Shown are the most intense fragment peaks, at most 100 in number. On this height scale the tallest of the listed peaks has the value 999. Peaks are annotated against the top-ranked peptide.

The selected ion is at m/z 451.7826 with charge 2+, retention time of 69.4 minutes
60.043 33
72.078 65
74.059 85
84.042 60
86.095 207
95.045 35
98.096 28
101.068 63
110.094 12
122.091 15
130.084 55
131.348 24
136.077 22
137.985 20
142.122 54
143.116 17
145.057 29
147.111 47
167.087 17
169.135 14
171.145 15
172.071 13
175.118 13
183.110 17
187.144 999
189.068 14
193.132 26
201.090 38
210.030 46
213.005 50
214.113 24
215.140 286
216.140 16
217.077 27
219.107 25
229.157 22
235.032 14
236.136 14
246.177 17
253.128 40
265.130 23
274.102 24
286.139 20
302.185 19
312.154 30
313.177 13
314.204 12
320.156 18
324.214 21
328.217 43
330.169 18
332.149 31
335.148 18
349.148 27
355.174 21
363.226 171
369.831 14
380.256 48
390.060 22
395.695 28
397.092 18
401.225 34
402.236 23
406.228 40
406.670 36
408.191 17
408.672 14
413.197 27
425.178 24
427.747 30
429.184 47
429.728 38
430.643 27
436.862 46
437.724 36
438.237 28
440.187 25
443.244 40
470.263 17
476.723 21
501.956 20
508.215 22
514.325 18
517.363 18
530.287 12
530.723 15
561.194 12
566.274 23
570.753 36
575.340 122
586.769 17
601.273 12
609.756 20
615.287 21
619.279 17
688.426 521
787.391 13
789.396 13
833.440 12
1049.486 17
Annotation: 147.111 y1, 246.177 y2, 575.340 y5, 688.426 y6, 215.140 b2, 328.217 b3, 130.084 y1-NH3, 229.157 y2-NH3, 74.059 a1, 187.144 a2, 314.204 ILS internal, 443.244 ILSE internal, 72.078 immonium V, 86.095 immonium L/I
Rank 1: TILSELVK
Chance of being right: 75%
Runners-up: n/a
Neutral mass: 901.551 Da

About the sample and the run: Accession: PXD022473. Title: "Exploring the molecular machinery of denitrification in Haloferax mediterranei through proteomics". In terms of species, the sample is from Haloferax mediterranei ATCC 33500. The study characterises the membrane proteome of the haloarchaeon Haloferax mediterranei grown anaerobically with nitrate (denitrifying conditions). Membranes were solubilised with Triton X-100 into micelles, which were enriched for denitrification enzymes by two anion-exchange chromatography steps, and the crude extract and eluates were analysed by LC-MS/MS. Conditions of this sample: strain: R-4 (ATCC 33500); material: membrane fraction (detergent micelles); genotype: wild type; treatment: anaerobic with 50 mM nitrate (denitrifying); time: 6 days anaerobic incubation; medium: 20% salt water with 0.5% yeast extract; extract: Triton X-100 solubilised membrane proteins; method: reversed-phase peptide LC, positive ESI QTOF, Auto MS/MS. The digestion used trypsin. Acquired with CID fragmentation.